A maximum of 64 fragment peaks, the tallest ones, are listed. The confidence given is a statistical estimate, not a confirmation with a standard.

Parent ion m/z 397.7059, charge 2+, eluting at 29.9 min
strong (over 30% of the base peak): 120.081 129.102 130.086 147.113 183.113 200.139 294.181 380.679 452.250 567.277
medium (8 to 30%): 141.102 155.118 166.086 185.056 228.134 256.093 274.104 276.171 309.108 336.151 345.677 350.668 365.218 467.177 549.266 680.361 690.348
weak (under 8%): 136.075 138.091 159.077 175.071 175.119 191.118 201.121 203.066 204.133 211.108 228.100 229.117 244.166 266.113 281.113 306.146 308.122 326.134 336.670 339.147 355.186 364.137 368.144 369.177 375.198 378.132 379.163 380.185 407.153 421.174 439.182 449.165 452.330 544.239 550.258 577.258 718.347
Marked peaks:
a2: 200.139
y5: 567.277
y1: 147.113
y2: 294.181
y1-H2O: 129.102
imm F: 120.081
y4: 452.250
y1-NH3: 130.086
internal DSA-H2O: 256.093
internal DSA: 274.104
y3: 365.218
y6: 680.361
b2: 228.134
y5-H2O: 549.266
y2-H2O: 276.171
internal DS-H2O: 185.056
b3-NH3: 326.134
b2-NH3: 211.108
internal DSAF: 421.174
internal DS: 203.066
internal SA: 159.077
internal LD: 229.117
internal DS-CO: 175.071
internal SAF: 306.146
Assignment: NLDSAFK
Probability: 99%
Close rivals: none found
Formula: C35H55N9O12; Calculated mass: 793.3970 Da; Precursor error: +0.3 ppm; Cleavages seen: 6 of 6; From protein: Large ribosomal subunit protein uL11c (rpl11, A0A6B7IKM8); Residues: 120-126; Neutral mass: 793.397 Da; Stretches of unproven order: none

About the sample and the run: Recorded for this sample: organism: Undaria pinnatifida; medium: Provasoli enriched seawater; extract: acid-extracted histones, in-gel trypsin digest; method: Orbitrap Astral, data-dependent acquisition. Cleavage enzyme: trypsin. Precursors were fragmented using HCD.